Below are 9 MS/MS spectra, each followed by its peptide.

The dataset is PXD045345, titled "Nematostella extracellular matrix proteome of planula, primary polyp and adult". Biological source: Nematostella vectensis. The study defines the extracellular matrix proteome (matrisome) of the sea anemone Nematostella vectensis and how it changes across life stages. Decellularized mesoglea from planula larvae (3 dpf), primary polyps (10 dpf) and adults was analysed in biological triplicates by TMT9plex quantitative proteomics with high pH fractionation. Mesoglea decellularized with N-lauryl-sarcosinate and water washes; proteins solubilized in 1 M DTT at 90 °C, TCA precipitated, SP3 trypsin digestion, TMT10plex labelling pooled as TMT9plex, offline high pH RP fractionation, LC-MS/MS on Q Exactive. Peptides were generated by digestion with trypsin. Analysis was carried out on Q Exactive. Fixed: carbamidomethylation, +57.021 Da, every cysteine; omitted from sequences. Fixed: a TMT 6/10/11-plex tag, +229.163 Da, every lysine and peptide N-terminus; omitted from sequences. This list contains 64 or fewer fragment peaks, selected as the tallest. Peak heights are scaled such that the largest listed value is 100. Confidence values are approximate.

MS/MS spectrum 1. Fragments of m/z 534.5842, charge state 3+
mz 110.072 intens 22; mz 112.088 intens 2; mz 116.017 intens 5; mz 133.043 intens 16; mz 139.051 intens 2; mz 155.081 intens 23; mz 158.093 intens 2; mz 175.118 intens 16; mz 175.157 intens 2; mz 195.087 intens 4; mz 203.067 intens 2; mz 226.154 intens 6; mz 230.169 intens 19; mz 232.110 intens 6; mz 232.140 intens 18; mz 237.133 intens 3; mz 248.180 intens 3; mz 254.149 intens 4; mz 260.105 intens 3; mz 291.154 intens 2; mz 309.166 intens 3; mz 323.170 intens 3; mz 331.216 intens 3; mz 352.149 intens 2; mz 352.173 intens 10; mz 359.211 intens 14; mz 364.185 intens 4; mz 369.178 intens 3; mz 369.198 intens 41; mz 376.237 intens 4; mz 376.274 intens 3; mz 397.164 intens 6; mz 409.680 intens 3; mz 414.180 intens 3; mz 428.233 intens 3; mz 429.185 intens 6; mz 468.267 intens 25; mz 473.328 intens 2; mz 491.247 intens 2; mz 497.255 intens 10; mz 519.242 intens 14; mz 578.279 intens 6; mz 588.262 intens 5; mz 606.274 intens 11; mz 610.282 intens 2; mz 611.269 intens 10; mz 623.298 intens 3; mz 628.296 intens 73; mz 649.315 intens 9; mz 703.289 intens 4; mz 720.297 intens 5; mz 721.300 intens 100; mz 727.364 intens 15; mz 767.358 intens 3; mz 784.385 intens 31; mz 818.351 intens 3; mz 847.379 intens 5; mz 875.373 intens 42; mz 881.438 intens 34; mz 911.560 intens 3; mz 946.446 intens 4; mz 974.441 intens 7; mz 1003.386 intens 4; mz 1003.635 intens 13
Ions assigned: 721.300 (b4), 628.296 (y5), 875.373 (b6), 369.198 (y3), 881.438 (y8), 784.385 (y7), 468.267 (y4), 155.081 (PG internal), 110.072 (imm. H), 230.169 (cleaved tag), 232.140 (y2), 133.043 (imm. C(cam)), 175.118 (y1), 727.364 (y6), 359.211 (b1), 519.242 (b2), 606.274 (b3), 611.269 (y5-17), 352.173 (y3-17), 974.441 (b7), 232.110 (VC-28 internal), 397.164 (CVH internal), 578.279 (a3), 847.379 (a6), 588.262 (b3-18), 703.289 (b4-18), 254.149 (PGV internal), 364.185 (y6^2+), 946.446 (a7), 195.087 (HG internal), 237.133 (VH internal), 331.216 (a1), 260.105 (VC internal), 414.180 (PGVC internal), 767.358 (y7-17), 818.351 (b5), 369.178 (DPGV internal), 491.247 (a2), 158.093 (y1-17), 112.088 (imm. R-17), 203.067 (SD internal)
Shortlist: {"ECSDPGVCVHGR": "99%"}
Mods: only the fixed ones | Elemental formula: C61[13C]4H105N20[15N]O22S2 | Cleavages seen: 11 of 11 | Species: Nematostella vectensis | Stretches of unproven order: none

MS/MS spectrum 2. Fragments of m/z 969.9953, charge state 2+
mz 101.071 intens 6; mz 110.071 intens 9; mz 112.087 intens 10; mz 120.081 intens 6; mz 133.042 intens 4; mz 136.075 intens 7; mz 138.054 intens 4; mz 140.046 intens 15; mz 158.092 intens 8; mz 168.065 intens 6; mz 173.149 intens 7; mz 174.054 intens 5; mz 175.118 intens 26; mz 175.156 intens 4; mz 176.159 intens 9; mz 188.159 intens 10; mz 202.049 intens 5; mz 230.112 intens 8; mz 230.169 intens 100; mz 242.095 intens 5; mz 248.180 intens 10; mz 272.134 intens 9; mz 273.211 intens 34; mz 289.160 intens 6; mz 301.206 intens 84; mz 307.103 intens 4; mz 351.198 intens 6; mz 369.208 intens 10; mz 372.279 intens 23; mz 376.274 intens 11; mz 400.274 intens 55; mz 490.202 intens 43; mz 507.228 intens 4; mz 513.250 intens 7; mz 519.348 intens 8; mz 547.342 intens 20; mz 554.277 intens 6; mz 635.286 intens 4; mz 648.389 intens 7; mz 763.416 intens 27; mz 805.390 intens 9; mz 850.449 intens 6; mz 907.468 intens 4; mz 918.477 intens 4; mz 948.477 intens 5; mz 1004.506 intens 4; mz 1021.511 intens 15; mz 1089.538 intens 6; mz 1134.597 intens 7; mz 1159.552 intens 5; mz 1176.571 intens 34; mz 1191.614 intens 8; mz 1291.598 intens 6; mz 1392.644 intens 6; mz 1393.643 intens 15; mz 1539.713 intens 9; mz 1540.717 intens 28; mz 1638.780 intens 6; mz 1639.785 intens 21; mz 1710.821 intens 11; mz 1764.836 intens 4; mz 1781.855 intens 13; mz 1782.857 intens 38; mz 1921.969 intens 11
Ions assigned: 230.169 (cleaved tag), 301.206 (b1), 400.274 (b2), 490.202 (y3-17), 1176.571 (y10), 273.211 (a1), 763.416 (b5), 175.118 (y1), 372.279 (a2), 547.342 (b3), 1021.511 (b8), 112.087 (imm. R-17), 272.134 (y2-17), 805.390 (y6), 1539.713 (y13), 519.348 (a3), 1191.614 (b10), 158.092 (y1-17), 648.389 (b4), 1134.597 (b9), 289.160 (y2), 1392.644 (y12), 1291.598 (y11), 1638.780 (y14), 850.449 (b6), 101.071 (imm. Q), 1089.538 (y9), 120.081 (imm. F), 1159.552 (y10-17), 635.286 (y4), 507.228 (y3), 918.477 (y7), 907.468 (b7)
Shortlist: {"AVFTDSGNLGLQW(diox)NR": "90%"}
Mods: dioxidation on W13 | Elemental formula: C82[13C]4H132N23[15N]O27 | Cleavages seen: 14 of 14 | Species: Nematostella vectensis | Stretches of unproven order: none

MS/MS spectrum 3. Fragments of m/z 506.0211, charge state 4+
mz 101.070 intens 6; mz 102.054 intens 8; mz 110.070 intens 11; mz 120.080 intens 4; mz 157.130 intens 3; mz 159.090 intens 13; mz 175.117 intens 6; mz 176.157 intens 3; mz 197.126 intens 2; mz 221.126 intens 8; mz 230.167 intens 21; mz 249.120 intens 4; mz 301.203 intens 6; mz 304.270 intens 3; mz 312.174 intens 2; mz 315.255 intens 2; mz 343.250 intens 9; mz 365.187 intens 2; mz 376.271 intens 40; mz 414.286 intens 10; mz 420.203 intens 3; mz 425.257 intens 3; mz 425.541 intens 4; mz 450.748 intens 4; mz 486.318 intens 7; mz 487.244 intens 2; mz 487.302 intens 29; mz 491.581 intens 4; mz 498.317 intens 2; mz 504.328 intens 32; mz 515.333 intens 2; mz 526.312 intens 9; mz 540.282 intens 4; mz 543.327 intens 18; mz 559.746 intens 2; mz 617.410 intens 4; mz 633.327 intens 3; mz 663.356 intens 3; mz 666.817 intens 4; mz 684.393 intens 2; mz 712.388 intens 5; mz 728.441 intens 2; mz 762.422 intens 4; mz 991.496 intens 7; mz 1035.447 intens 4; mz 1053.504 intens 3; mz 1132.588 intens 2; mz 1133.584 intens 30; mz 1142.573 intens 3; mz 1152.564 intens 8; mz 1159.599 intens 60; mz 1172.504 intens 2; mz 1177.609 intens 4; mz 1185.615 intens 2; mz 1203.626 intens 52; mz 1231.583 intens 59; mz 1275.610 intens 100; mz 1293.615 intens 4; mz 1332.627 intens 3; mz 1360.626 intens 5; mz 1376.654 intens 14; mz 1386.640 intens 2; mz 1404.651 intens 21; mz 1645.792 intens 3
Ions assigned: 1275.610 (b9), 376.271 (y1), 504.328 (y2), 487.302 (y2-17), 230.167 (cleaved tag), 1404.651 (b10), 1376.654 (a10), 159.090 (imm. W), 526.312 (b3), 102.054 (imm. E), 486.318 (y2-18), 101.070 (imm. Q), 301.203 (b1), 712.388 (b4), 617.410 (y3), 1645.792 (b12), 728.441 (y4-18), 498.317 (a3), 1386.640 (b10-18), 684.393 (a4)
Shortlist: {"APQWLVTPDEIQK + a calcium ion in place of two protons (+37.947 Da) (site open)": "90%"}
Species: Nematostella vectensis

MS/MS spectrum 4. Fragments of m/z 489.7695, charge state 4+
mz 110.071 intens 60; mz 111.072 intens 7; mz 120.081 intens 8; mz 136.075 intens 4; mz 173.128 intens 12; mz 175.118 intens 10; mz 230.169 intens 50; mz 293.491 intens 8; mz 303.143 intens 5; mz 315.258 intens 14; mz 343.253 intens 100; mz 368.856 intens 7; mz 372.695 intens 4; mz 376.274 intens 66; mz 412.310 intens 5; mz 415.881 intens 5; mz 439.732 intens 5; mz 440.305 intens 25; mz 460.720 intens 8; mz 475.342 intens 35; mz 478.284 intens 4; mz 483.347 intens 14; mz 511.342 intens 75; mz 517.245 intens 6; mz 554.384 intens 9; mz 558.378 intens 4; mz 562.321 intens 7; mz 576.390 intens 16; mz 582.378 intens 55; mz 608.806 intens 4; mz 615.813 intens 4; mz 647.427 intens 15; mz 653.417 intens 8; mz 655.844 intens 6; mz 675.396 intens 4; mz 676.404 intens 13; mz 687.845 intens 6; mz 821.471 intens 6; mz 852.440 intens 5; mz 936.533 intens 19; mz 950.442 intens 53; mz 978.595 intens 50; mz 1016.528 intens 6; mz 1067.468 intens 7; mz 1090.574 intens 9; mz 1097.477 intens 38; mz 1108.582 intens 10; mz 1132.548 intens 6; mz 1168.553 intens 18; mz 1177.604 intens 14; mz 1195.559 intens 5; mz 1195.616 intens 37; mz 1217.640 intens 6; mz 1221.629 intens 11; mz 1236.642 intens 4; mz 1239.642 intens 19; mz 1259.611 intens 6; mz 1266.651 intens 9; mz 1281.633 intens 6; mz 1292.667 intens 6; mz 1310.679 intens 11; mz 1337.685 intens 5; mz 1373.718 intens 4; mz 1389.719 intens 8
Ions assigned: 343.253 (b1), 511.342 (b3), 376.274 (y1), 582.378 (b4), 950.442 (b8), 230.169 (cleaved tag), 1097.477 (b9), 475.342 (y2), 440.305 (b2), 1239.642 (y10-64), 576.390 (y3), 647.427 (y4), 315.258 (a1), 483.347 (a3), 1310.679 (y11-64), 554.384 (a4), 653.417 (b5), 1132.548 (b10-64), 655.844 (y11-64^2+), 687.845 (y11^2+), 412.310 (a2), 558.378 (y3-18), 608.806 (y9^2+)
Shortlist: {"LPAAASGDM(ox)VLATVK plus a calcium ion in place of two protons (+37.947 Da), site not determined": "90%"}
Species: Nematostella vectensis

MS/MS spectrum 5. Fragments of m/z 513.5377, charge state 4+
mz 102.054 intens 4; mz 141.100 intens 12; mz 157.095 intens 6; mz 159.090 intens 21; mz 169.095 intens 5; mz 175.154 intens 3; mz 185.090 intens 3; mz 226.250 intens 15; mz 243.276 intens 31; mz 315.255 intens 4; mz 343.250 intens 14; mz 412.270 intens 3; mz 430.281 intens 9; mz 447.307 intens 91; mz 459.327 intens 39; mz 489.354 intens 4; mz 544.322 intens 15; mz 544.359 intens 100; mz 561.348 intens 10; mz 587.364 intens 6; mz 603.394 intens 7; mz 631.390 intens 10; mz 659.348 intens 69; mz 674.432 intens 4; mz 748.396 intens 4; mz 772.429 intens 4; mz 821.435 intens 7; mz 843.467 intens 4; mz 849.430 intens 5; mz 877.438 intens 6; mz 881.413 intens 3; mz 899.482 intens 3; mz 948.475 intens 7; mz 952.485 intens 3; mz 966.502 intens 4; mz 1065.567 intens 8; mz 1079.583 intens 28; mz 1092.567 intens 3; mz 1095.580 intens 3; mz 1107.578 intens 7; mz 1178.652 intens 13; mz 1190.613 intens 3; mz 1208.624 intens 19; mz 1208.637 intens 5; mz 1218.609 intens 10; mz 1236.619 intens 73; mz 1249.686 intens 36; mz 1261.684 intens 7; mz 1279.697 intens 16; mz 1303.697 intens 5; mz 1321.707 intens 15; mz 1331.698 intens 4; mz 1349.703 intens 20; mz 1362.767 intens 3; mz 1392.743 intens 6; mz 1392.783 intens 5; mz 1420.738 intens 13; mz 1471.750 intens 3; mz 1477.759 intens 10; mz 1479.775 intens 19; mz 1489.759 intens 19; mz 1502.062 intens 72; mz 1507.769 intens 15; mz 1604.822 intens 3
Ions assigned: 544.359 (y3), 447.307 (y2), 1236.619 (b9), 659.348 (b4), 1349.703 (b10), 1208.624 (a9), 1489.759 (b12-18), 1479.775 (a12), 1279.697 (y10), 1321.707 (a10), 1507.769 (b12), 544.322 (b3), 343.250 (b1), 1420.738 (b11), 141.100 (PA-28 internal), 631.390 (y4), 1218.609 (b9-18), 430.281 (b2), 1261.684 (y10-18), 157.095 (SP-28 internal), 1392.743 (a11), 1392.783 (y11), 169.095 (PA internal), 772.429 (b5), 843.467 (b6), 315.255 (a1), 1331.698 (b10-18), 185.090 (SP internal), 1604.822 (b13), 412.270 (b2-18), 1095.580 (y8)
Shortlist: {"LSNDIALIELASPAK and a calcium ion in place of two protons (+37.947 Da), position not fixed by the fragments": "90%"}

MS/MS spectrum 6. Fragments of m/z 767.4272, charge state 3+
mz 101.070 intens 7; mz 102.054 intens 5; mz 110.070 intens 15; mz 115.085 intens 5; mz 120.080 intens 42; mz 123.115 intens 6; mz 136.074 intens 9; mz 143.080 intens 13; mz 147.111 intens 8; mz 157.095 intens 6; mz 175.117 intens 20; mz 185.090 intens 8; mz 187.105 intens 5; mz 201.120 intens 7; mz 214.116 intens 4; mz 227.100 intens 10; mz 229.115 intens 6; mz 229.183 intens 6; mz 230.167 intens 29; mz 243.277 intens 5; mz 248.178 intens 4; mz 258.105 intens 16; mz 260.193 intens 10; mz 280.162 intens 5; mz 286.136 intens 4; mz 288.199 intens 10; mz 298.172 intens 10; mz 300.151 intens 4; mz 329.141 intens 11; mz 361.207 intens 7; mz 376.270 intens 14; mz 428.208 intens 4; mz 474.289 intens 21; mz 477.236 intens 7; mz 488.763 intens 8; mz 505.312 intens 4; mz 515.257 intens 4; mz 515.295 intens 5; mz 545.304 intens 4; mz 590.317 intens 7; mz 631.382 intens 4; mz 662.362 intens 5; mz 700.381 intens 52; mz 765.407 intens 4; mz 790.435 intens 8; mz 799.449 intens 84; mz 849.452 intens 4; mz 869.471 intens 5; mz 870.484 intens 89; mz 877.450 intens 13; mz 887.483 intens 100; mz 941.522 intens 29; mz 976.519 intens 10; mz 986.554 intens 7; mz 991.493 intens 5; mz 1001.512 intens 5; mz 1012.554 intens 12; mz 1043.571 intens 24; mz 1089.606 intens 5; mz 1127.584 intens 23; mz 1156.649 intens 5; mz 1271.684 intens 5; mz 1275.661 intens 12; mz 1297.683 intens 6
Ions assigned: 870.484 (b6), 799.449 (b5), 700.381 (b4), 230.167 (cleaved tag), 941.522 (b7), 1127.584 (b9), 474.289 (b2), 175.117 (y1), 258.105 (AAD internal), 143.080 (AA internal), 1012.554 (b8), 329.141 (AAAD internal), 227.100 (PE internal), 790.435 (y7), 590.317 (y5), 477.236 (y4), 201.120 (SI internal), 361.207 (b1), 1297.683 (b11), 229.115 (EV internal), 157.095 (GV internal), 115.085 (AA-28 internal), 102.054 (imm. E), 300.151 (EVA internal), 286.136 (DLG internal), 214.116 (AAA internal)
Shortlist: {"MLPEVAAADLGVP(ox)SIITNSR selected as M+1": "95%"}
Mods: oxidation on P13 | Elemental formula: C97[13C]4H172N25[15N]O32S | Cleavages seen: 13 of 19 | Species: Nematostella vectensis | Stretches of unproven order: P3-E4, L10-G11, V12-P13, S14-I15, T17-S19

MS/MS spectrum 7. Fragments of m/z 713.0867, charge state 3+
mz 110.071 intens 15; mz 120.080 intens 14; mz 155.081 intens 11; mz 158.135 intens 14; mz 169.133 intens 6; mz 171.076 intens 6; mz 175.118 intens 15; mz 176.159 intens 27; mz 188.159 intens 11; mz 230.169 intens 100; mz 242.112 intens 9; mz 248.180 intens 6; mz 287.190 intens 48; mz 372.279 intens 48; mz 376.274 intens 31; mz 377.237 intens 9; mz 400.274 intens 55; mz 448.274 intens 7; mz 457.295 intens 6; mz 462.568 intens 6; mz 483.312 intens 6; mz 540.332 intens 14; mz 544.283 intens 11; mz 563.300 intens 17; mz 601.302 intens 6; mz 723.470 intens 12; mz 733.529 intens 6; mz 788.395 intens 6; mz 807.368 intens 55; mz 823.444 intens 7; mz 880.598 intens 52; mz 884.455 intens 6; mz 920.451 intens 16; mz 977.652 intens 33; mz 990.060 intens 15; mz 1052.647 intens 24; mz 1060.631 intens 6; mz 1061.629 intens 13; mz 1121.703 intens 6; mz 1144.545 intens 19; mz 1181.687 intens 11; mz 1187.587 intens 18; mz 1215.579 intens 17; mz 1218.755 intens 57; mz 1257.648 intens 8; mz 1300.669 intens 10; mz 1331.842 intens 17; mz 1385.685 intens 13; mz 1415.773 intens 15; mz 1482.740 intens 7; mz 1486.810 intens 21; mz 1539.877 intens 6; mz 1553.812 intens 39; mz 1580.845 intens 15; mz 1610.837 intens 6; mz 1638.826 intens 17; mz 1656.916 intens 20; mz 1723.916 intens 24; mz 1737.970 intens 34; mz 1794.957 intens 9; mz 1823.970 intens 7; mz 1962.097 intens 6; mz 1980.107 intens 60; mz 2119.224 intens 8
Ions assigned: 230.169 (cleaved tag), 400.274 (b2), 880.598 (y3), 287.190 (b1), 372.279 (a2), 1737.970 (y12), 376.274 (y1), 1052.647 (y5), 120.080 (imm. F), 1181.687 (y6), 1257.648 (b11), 733.529 (y2), 1539.877 (y10)
Shortlist: {"GIPTASSLEGDFKK": "99%"}
Mods: only the fixed ones | Elemental formula: C88[13C]12H164N19[15N]3O28 | Cleavages seen: 8 of 13 | Species: Nematostella vectensis | Stretches of unproven order: P3-T4, A5-L8, G10-D11

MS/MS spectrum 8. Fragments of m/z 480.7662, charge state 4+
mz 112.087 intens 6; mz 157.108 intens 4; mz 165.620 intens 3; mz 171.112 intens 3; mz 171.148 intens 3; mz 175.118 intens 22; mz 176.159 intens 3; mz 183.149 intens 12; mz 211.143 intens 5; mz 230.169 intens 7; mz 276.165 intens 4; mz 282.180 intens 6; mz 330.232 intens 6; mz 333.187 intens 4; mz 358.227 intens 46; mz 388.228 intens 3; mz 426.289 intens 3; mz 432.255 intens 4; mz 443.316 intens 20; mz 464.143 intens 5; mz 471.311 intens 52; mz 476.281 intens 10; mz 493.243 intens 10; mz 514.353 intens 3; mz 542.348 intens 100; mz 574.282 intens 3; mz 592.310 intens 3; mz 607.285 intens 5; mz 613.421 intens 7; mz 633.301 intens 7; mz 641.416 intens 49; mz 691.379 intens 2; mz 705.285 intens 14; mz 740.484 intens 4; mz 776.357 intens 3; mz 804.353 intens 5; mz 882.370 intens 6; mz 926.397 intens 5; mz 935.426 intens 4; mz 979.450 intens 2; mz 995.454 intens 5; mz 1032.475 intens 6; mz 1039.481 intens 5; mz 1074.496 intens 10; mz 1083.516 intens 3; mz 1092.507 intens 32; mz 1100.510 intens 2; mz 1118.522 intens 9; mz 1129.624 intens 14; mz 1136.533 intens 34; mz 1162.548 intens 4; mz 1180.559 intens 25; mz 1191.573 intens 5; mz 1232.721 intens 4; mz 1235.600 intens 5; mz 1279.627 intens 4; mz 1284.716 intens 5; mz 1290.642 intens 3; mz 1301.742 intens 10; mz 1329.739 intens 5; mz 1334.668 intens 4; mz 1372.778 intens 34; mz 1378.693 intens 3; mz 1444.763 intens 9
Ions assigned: 542.348 (b3), 471.311 (b2), 641.416 (b4), 358.227 (b1), 1180.559 (y11), 175.118 (y1), 443.316 (a2), 183.149 (PI-28 internal), 476.281 (y4), 1444.763 (b12), 230.169 (cleaved tag), 613.421 (a4), 112.087 (imm. R-17), 282.180 (PIA internal), 330.232 (a1), 211.143 (PI internal), 276.165 (y2), 740.484 (b5), 1279.627 (y12), 157.108 (y1-18), 1162.548 (y11-18), 514.353 (a3), 1083.516 (y10), 1378.693 (y13), 171.112 (AV internal)
Shortlist: {"QIAVVPIAVGNDVTTR + a calcium ion in place of two protons (+37.947 Da) (site open)": "90%"}
Species: Nematostella vectensis

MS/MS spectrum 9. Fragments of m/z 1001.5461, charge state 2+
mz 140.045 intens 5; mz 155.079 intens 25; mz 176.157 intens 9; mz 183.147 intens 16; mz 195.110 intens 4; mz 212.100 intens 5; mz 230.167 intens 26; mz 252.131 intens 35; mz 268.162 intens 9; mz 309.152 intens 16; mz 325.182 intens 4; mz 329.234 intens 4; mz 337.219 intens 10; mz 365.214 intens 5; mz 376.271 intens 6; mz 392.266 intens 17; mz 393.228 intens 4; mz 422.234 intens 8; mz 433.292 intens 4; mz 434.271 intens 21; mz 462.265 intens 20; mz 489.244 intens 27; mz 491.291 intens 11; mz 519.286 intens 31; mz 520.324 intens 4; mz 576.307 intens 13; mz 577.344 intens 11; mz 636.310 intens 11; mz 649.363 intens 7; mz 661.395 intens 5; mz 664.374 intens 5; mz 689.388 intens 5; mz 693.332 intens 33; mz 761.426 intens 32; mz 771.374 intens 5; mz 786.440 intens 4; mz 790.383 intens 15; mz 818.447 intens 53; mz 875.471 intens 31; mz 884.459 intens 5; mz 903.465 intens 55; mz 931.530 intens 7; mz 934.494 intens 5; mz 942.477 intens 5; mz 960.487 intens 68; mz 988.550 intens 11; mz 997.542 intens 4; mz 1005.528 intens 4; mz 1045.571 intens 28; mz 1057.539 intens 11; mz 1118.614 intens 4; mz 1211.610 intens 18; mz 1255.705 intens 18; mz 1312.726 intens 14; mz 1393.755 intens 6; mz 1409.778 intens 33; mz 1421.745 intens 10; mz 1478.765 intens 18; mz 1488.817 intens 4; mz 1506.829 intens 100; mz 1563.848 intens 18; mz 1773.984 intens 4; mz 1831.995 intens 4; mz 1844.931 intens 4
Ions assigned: 230.167 (cleaved tag), 649.363 (y4), 376.271 (y1), 771.374 (b4), 934.494 (y7), 884.459 (b5), 1005.528 (y8), 433.292 (y2), 393.228 (b1), 997.542 (b6), 1118.614 (y9)
Shortlist: {"YTYNILAGLDSEGK": "90%"}
Mods: only the fixed ones | Elemental formula: C85[13C]8H146N18[15N]2O28 | Cleavages seen: 8 of 13 | Species: Nematostella vectensis | Stretches of unproven order: T2-N4, G8-D10, S11-E12